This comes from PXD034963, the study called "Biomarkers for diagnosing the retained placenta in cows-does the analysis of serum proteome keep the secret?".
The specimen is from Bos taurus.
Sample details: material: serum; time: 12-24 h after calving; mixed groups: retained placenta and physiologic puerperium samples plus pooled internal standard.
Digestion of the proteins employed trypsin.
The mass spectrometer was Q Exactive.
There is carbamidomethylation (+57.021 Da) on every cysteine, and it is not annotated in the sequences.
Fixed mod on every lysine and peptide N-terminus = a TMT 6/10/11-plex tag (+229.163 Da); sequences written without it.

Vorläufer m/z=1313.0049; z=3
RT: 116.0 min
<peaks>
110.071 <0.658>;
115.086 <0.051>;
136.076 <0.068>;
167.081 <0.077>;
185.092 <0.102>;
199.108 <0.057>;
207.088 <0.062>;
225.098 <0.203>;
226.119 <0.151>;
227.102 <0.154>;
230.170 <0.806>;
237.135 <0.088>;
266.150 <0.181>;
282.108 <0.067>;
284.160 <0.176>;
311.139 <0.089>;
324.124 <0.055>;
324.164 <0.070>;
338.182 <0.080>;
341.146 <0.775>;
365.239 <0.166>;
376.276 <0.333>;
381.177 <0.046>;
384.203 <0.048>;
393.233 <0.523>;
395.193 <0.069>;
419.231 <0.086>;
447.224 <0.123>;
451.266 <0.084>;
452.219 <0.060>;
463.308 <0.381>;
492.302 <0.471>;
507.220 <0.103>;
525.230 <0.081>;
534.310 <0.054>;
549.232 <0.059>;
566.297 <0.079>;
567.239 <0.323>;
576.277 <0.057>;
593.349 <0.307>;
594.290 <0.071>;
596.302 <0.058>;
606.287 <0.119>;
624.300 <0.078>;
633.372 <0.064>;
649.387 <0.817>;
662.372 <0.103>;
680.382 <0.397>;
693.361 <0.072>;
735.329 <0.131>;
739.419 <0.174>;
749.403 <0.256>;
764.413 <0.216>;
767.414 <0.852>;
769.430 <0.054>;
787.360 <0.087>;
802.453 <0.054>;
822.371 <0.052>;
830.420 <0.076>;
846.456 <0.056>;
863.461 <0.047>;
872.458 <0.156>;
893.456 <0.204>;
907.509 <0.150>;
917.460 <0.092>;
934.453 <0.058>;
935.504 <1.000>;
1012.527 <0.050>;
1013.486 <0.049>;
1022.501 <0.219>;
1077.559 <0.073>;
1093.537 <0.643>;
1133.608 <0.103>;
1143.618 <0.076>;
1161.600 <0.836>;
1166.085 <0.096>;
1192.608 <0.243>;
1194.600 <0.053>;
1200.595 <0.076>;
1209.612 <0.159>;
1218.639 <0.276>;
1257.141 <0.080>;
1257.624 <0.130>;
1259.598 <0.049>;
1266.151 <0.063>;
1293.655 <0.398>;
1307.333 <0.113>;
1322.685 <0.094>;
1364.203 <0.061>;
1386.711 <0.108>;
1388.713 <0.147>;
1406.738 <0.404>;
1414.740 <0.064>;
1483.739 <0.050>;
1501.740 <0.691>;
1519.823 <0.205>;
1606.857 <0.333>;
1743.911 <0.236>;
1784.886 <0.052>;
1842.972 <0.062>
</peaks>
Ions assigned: 376.276 (y1); 463.308 (y2); 649.387 (y3); 764.413 (y4); 893.456 (y5); 1022.501 (y6); 1093.537 (y7); 1192.608 (y8); 1293.655 (y9); 1406.738 (y10); 1519.823 (y11); 1606.857 (y12); 1743.911 (y13); 872.458 (y13^2); 1842.972 (y14); 1218.639 (y19^2); 1388.713 (y22^2); 393.233 (b1); 492.302 (b2); 593.349 (b3); 680.382 (b4); 767.414 (b5); 935.504 (b7); 1161.600 (b9); 1386.711 (b11); 1501.740 (b12); 1784.886 (b15); 1166.085 (b19^2); 1322.685 (b22^2); 863.461 (y13-H2O^2); 662.372 (b4-H2O); 749.403 (b5-H2O); 846.456 (b6-H2O); 1483.739 (b12-H2O); 1200.595 (b20-H2O^2); 1257.141 (b21-H2O^2); 1257.624 (b21-NH3^2); 1364.203 (b23-H2O^2); 365.239 (a1); 739.419 (a5); 907.509 (a7); 1133.608 (a9); 1307.333 (precursor-NH3^3); 167.081 (internal SP-H2O); 185.092 (internal SP); 199.108 (internal PE-CO); 207.088 (internal HS-H2O); 225.098 (internal HS); 226.119 (internal PQ); 227.102 (internal PE); 237.135 (internal VH); 266.150 (internal PAP); 284.160 (internal PSV); 311.139 (internal YF); 338.182 (internal HSI); 341.146 (internal PQD); 384.203 (internal FVH); 395.193 (internal PAPE); 447.224 (internal PSVY); 451.266 (internal HSIL); 525.230 (internal PQDPS); 567.239 (internal PEPQD); 594.290 (internal PSVYF); 624.300 (internal PQDPSV); 693.361 (internal PSVYFV); 110.071 (H immonium); 136.076 (Y immonium); 230.170 (cleaved tag)
Putative peptide: YVTSSPAPEPQDPSVYFVHSILTVAEEDWSK
Match probability: 99%
Modified residues: only the fixed ones | Elemental formula: C175[13C]8H272N38[15N]2O56 | Precursor error: +1.4 ppm | Precursor neutral mass: 3935.993 Da | Order taken from the database: P6-A7, P8-E9, P10-Q11, P13-V15, Y16-F17